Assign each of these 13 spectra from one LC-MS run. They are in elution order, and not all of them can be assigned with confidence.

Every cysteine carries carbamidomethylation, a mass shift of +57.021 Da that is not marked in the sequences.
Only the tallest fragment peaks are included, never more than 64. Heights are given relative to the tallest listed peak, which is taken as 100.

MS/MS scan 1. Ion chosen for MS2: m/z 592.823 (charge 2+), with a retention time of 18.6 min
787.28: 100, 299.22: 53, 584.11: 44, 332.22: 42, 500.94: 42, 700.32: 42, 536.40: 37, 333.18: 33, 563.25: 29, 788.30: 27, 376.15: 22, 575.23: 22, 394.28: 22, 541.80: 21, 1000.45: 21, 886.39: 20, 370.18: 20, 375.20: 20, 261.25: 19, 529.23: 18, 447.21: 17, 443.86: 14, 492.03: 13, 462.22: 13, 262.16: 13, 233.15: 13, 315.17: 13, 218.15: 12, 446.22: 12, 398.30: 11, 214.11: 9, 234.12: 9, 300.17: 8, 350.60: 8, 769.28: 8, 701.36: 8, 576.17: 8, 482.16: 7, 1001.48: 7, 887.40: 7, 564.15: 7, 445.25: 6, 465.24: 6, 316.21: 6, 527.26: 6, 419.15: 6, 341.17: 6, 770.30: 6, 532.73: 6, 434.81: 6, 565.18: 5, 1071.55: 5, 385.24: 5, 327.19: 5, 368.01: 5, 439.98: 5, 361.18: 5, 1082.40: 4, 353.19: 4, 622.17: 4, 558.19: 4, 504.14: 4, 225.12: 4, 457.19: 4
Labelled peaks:
361.18: y3 +VSR
462.22: y4 +T
563.25: y5 +T
700.32: y6 +H
350.60: y6++
787.28: y7 +S
394.28: y7++
886.39: y8 +V
443.86: y8++
1000.45: y9 +N
500.94: y9++
1071.55: y10 +A
536.40: y10++
299.22: b3 +LAN
398.30: b4 +V
622.17: b6 +SH
445.25: y4-NH3
769.28: y7-H2O
370.18: a4
457.19: a5
584.11: prec-H2O++
564.15: y5 isotope
701.36: y6 isotope
788.30: y7 isotope
887.40: y8 isotope
1001.48: y9 isotope
Proposed peptides:
1) LANVSHTTVSR - 99%
Mods: none | From protein: Probable HTH-type transcriptional repressor ExuR (exuR, Q9JMQ1) | Order not shown by the fragments: V9-R11

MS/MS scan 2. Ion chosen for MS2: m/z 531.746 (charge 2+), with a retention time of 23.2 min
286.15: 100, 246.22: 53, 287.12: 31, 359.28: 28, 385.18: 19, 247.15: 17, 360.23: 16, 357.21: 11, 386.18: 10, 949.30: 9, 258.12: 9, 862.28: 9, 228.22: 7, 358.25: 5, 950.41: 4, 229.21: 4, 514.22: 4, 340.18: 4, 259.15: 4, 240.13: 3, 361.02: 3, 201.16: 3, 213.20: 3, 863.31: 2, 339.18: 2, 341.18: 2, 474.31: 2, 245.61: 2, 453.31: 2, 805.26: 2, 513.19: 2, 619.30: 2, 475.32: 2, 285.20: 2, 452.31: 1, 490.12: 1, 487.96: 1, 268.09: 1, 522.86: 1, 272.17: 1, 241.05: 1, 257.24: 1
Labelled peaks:
862.28: y7
949.30: y8 +S
201.16: b2 +IS
258.12: b3 +G
240.13: b3-H2O
863.31: y7 isotope
950.41: y8 isotope
Proposed peptides:
1) ISGGEEEWR - 90%
Mods: none | From protein: HTH-type transcriptional regulator SlrR (slrR, P71049) | Order not shown by the fragments: G4-R9

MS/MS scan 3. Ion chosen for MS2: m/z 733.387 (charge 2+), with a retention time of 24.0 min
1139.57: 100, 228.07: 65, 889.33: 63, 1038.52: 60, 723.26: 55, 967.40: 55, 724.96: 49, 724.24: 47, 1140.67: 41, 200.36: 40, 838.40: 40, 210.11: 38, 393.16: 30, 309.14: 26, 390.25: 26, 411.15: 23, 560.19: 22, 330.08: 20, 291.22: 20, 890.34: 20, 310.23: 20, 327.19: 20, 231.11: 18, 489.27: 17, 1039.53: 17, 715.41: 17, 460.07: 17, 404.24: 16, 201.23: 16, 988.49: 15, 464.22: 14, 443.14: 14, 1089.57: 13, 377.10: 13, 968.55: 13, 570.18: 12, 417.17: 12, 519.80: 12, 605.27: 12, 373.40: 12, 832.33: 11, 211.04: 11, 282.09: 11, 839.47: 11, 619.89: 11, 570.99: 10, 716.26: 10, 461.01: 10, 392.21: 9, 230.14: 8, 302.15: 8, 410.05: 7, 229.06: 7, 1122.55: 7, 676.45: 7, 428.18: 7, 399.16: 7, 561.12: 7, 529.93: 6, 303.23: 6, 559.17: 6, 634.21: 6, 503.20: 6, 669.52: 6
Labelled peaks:
390.25: y3 +SKR
489.27: y4 +V
560.19: y5 +A
723.26: y6 +Y
838.40: y7 +D
967.40: y8 +E
1038.52: y9 +A
519.80: y9++
1139.57: y10 +T
570.18: y10++
619.89: y11++ +V
669.52: y12++ +V
228.07: b2 +QV
327.19: b3 +V
428.18: b4 +T
1122.55: y10-NH3
210.11: b2-H2O
309.14: b3-H2O
410.05: b4-H2O
411.15: b4-NH3
889.33: b8-NH3
561.12: y5 isotope
839.47: y7 isotope
890.34: b8-NH3 isotope
968.55: y8 isotope
1039.53: y9 isotope
1140.67: y10 isotope
Proposed peptides:
1) QVVTAEDYAVSKR - 99%
Mods: none | From protein: Phosphoglucomutase (pgcA, P18159) | Order not shown by the fragments: S11-R13

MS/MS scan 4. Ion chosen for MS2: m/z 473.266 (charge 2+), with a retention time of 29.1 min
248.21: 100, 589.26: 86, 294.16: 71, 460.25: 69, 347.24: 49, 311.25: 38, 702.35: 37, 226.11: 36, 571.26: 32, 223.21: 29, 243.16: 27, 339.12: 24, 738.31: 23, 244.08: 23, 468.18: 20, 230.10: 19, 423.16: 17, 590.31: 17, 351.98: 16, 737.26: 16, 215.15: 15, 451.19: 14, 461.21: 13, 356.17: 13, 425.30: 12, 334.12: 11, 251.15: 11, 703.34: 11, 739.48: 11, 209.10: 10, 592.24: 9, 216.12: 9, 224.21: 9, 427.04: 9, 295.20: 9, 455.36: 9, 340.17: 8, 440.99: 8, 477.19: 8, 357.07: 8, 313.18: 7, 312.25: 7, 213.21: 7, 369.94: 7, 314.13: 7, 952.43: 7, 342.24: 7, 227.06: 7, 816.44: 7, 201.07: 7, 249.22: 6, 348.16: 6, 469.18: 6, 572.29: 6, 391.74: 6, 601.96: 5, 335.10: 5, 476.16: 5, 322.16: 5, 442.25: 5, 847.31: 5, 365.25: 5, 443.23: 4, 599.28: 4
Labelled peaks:
248.21: y2 +TK
347.24: y3 +V
460.25: y4 +L
589.26: y5 +E
702.35: y6 +I
351.98: y6++
816.44: y7 +N
599.28: b5
230.10: y2-H2O
442.25: y4-H2O
226.11: b2-H2O
339.12: b3-H2O
468.18: b4-H2O
461.21: y4 isotope
590.31: y5 isotope
703.34: y6 isotope
Proposed peptides:
1) ENIELVTK - 99%
Mods: none | From protein: Uncharacterized oxidoreductase YcsN (ycsN, P42972) | Order not shown by the fragments: T7-K8

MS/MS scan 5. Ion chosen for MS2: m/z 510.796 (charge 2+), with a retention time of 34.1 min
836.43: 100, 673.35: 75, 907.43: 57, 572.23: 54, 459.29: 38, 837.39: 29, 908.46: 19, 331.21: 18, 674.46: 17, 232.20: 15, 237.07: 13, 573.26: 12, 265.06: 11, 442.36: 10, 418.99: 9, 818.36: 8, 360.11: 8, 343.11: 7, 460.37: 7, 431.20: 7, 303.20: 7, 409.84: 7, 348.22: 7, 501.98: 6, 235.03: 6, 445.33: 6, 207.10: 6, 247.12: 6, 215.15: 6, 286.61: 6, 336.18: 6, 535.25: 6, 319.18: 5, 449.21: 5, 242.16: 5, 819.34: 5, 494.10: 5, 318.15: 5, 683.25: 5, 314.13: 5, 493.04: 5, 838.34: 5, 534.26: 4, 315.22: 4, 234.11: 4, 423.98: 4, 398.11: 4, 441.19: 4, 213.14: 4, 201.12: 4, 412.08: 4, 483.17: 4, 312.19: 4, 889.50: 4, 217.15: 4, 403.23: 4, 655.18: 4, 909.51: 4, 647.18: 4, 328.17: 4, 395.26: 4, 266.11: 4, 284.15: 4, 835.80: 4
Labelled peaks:
232.20: y2 +GR
331.21: y3 +V
459.29: y4 +Q
572.23: y5 +L
673.35: y6 +T
836.43: y7 +Y
418.99: y7++
907.43: y8 +A
348.22: b3 +IAY
449.21: b4 +T
215.15: y2-NH3
314.13: y3-NH3
889.50: y8-H2O
431.20: b4-H2O
460.37: y4 isotope
573.26: y5 isotope
674.46: y6 isotope
837.39: y7 isotope
908.46: y8 isotope
Proposed peptides:
1) IAYTLQVGR - 50%
2) LAYTLQVGR - 50%
The sequence fits with Ile and with Leu.

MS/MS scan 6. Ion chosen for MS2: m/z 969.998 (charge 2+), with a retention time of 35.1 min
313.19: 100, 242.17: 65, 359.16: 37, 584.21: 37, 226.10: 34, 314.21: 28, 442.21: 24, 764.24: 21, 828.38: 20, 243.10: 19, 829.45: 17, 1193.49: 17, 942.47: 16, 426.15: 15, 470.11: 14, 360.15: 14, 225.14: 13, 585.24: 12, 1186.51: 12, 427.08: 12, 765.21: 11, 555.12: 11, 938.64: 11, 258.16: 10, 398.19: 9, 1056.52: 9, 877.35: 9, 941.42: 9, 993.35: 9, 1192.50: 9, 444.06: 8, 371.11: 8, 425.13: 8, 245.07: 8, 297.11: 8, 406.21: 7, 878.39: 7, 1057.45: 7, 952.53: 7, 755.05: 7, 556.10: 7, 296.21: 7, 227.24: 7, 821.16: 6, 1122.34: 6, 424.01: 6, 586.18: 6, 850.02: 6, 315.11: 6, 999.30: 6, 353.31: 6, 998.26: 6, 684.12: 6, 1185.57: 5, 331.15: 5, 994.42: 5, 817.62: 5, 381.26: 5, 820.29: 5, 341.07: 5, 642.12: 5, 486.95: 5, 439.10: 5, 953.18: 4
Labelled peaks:
359.16: y3 +PDK
584.21: y5 +PK
828.38: y7 +PM[+15.9949]
941.42: y8 +L
1056.52: y9 +D
1185.57: y10 +E
242.17: b2 +LQ
313.19: b3 +A
426.15: b4 +L
555.12: b5 +E
998.26: b9
245.07: y2-NH3
341.07: y3-H2O
470.11: y4-NH3
225.14: b2-NH3
296.21: b3-NH3
398.19: a4
585.24: y5 isotope
1057.45: y9 isotope
Proposed peptides:
1) LQALEQAEDLPM[+15.9949]PKPDK - 99%
Mods: oxidation on M12 | From protein: Iron-sulfur cluster assembly protein SufD (sufD, O32165) | Order not shown by the fragments: L1-Q2, Q6-A7, P11-M12, P13-K14, P15-K17

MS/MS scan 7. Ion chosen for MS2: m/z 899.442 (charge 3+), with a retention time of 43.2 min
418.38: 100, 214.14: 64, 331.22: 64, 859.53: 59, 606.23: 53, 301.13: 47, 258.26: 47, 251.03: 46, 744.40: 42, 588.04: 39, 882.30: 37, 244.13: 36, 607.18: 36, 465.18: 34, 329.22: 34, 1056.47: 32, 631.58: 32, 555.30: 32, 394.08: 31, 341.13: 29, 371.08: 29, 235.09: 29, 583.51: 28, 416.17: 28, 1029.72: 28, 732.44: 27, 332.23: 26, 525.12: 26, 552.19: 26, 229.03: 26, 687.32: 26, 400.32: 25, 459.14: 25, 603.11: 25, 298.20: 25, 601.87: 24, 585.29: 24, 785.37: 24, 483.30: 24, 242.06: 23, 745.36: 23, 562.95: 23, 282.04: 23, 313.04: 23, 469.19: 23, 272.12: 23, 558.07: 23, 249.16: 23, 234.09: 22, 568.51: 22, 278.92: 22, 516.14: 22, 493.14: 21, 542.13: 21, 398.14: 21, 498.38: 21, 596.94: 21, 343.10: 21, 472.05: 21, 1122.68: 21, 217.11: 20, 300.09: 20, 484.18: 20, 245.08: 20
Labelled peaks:
234.09: y2 +SK
331.22: y3 +P
418.38: y4 +S
687.32: y7 +VGI
744.40: y8 +G
859.53: y9 +D
459.14: b5
606.23: b6 +F
631.58: b13++
217.11: y2-NH3
732.44: b15-H2O++ or a8
745.36: y8 isotope
Proposed peptides:
1) ASDGKFPGGETLTYGLDQDGVGISPSK - 90%
Mods: none | From protein: ABC transporter guanosine-binding protein NupN (nupN, O05252) | Order not shown by the fragments: A1-K5, P7-T13, Y14-Q18, V21-I23, S26-K27

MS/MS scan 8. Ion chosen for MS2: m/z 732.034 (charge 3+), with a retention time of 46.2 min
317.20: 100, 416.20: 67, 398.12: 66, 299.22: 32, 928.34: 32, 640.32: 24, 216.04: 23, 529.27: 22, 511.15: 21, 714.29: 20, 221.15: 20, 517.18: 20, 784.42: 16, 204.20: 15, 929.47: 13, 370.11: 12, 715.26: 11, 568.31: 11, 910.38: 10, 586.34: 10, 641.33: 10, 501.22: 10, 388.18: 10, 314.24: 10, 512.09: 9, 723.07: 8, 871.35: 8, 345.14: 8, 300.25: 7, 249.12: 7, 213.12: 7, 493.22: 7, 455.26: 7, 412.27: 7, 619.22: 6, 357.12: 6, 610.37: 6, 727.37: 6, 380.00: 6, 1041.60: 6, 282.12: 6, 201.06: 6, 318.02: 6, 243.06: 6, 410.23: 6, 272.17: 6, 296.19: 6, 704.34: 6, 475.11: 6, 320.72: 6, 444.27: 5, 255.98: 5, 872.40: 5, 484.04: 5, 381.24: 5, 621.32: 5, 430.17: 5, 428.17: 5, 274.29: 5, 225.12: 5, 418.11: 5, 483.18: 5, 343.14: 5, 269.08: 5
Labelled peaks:
274.29: y2 +VR
345.14: y3 +A
444.27: y4 +V
640.32: y6 +PV
727.37: y7 +S
784.42: y8 +G
871.35: y9 +S
928.34: y10 +G
1041.60: y11 +I
249.12: b2 +TF
910.38: y10-H2O
568.31: b11-H2O++
221.15: a2
641.33: y6 isotope
929.47: y10 isotope
Proposed peptides:
1) TFSDCTGVVGEIGSGSPVVAVR - 99%
Mods: only the fixed ones | From protein: Amidohydrolase AmhX (amhX, P54983) | Order not shown by the fragments: T1-F2, S3-E11, P17-V18, V21-R22

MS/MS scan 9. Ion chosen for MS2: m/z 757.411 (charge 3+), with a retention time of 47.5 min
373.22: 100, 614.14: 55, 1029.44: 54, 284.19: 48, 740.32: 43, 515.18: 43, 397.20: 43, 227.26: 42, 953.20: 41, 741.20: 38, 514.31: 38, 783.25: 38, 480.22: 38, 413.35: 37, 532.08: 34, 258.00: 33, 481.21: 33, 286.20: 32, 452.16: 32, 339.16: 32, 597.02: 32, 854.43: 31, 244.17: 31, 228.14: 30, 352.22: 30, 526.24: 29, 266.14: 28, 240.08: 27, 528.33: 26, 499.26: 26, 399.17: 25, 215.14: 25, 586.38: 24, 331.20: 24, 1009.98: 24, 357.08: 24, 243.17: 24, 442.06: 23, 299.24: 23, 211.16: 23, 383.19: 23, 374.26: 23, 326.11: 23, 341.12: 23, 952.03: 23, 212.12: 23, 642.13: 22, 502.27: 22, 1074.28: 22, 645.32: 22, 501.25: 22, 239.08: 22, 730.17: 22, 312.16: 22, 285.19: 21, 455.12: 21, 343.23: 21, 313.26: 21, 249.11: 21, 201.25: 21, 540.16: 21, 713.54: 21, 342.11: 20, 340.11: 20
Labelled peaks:
258.00: b2 +RT
501.25: b4 +DQ
614.14: b5 +I
413.35: b7++ +PN
240.08: b2-H2O
373.22: y3 or b3
Proposed peptides:
1) RTDQIPNGTLQQITFAIPEK - 90%
Mods: none | From protein: Plipastatin synthase subunit C (ppsC, P39847) | Order not shown by the fragments: R1-T2, D3-Q4, P6-N7, G8-K20

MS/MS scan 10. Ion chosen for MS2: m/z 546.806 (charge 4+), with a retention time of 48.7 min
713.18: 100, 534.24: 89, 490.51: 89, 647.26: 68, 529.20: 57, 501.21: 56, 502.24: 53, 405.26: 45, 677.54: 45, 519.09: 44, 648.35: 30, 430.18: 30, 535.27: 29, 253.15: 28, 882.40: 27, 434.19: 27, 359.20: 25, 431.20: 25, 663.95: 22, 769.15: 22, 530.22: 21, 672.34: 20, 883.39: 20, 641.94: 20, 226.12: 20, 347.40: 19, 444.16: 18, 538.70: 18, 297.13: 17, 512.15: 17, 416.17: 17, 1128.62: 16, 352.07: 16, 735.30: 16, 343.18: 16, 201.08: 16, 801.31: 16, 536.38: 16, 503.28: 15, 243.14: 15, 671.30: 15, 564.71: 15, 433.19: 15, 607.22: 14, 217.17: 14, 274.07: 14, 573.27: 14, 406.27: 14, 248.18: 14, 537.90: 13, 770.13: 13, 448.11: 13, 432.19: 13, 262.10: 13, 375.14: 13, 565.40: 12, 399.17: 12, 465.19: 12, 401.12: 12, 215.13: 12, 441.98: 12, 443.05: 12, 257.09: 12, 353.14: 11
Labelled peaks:
274.07: y2 +VR
405.26: y3 +M
534.24: y4 +E
647.26: y5 +L
529.20: y10++
253.15: b2 +DH
352.07: b3 +V
465.19: b4 +I
297.13: b5++ +K
1128.62: b10
564.71: b10++
641.94: b12++ +PG
677.54: b13++ +A
713.18: b14++ +A
406.27: y3 isotope
535.27: y4 isotope
648.35: y5 isotope
Proposed peptides:
1) DHVIKGEHVLPGAALLEMVR - 99%
Mods: none | From protein: Polyketide synthase PksL (pksL, Q05470) | Order not shown by the fragments: D1-H2, G6-L10, P11-G12, V19-R20

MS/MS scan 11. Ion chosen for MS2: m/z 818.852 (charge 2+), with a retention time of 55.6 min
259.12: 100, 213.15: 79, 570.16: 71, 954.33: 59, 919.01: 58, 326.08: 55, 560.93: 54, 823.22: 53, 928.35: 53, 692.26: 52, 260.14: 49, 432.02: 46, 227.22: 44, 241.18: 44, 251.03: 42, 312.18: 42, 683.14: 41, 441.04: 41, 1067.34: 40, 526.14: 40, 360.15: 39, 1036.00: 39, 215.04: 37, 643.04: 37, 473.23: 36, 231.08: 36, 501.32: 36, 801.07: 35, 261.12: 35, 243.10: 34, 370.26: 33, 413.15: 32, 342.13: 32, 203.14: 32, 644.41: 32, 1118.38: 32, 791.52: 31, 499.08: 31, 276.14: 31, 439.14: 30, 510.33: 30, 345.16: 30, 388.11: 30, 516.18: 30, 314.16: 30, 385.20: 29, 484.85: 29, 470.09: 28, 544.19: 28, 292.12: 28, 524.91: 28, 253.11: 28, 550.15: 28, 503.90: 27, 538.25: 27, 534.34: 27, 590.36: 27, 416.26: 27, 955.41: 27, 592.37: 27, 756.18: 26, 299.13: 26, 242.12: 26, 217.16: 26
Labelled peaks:
432.02: y4
692.26: y6 +ME
823.22: y7 +M
954.33: y8 +M
1067.34: y9 +L
534.34: y9++
441.04: b4
570.16: b5 +E
683.14: b6 +L
544.19: y5-NH3
955.41: y8 isotope
Proposed peptides:
1) [-17.0265]-QAEEELMMMEGDLK - 99%
Mods: cyclisation to pyroglutamate on the N-terminus | From protein: Uncharacterized protein YaaN (yaaN, P37535) | Order not shown by the fragments: Q1-E4, M9-E10, G11-K14

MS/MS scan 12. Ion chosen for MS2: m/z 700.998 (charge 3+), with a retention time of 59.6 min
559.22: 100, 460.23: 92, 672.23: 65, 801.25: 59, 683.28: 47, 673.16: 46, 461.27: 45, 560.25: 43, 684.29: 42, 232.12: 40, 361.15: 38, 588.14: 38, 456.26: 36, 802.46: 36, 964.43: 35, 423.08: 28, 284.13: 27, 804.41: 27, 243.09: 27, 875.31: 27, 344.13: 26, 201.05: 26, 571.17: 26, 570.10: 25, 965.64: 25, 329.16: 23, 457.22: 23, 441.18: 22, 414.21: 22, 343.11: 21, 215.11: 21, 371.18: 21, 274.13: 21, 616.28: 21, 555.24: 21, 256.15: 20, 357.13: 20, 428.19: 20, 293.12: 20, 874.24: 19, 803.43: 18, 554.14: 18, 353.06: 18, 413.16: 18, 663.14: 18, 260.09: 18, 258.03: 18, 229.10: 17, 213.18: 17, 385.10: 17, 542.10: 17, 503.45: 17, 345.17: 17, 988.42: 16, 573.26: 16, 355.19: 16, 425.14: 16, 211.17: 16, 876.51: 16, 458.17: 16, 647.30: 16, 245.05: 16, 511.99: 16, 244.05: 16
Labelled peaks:
232.12: y2 +GR
361.15: y3 +E
460.23: y4 +V
559.22: y5 +V
672.23: y6 +L
801.25: y7 +E
964.43: y8 +Y
274.13: b3 +SSV
343.11: y3-H2O
344.13: y3-NH3
256.15: b3-H2O
560.25: y5 isotope
Proposed peptides:
1) SSVCFDAPSWYELVVEGR - 90%
Mods: only the fixed ones | From protein: Octanoyltransferase LipM (lipM, P54511) | Order not shown by the fragments: S1-V3, C4-W10, G17-R18

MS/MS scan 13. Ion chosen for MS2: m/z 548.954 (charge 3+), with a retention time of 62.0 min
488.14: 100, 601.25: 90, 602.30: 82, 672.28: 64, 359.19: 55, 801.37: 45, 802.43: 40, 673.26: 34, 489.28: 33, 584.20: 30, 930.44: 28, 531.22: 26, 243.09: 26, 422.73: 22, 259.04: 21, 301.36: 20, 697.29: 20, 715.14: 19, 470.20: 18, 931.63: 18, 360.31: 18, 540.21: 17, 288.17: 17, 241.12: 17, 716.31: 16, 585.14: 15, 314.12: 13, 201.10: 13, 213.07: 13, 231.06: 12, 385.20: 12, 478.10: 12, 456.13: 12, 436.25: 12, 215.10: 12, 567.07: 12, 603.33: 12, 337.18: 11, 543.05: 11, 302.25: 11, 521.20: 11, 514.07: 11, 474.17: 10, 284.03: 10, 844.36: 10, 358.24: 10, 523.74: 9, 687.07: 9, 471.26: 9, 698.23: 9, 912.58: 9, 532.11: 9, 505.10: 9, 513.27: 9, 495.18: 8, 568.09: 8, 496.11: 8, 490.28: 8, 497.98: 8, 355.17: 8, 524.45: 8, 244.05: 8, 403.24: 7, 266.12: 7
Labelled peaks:
288.17: y2 +LR
359.19: y3 +A
488.14: y4 +E
601.25: y5 +L
672.28: y6 +A
801.37: y7 +E
930.44: y8 +E
531.22: b5
266.12: b5++
358.24: b7++ +AL
844.36: b8 +E
422.73: b8++
470.20: y4-H2O
213.07: b2-NH3
284.03: b3-NH3
513.27: b5-H2O or y9-H2O++
584.20: b6-H2O or y5-NH3
543.05: prec-H2O+++
360.31: y3 isotope
489.28: y4 isotope
532.11: b5 isotope
673.26: y6 isotope
931.63: y8 isotope
Proposed peptides:
1) QTAETALEEALEALR - 99%
Mods: none | From protein: Holliday junction branch migration complex subunit RuvA (ruvA, O05392) | Order not shown by the fragments: Q1-T5, A6-L7, L14-R15

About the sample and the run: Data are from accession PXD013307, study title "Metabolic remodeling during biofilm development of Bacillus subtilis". The sample originates from Bacillus subtilis subsp. subtilis NCIB 3610 = ATCC 6051 = DSM 10. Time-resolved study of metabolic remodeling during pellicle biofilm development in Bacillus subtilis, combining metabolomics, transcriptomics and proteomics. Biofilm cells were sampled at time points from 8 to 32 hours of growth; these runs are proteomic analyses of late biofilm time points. The enzyme used for digestion was trypsin. Fragmentation type: HCD. Expect fragment mass errors of up to 0.5 m/z.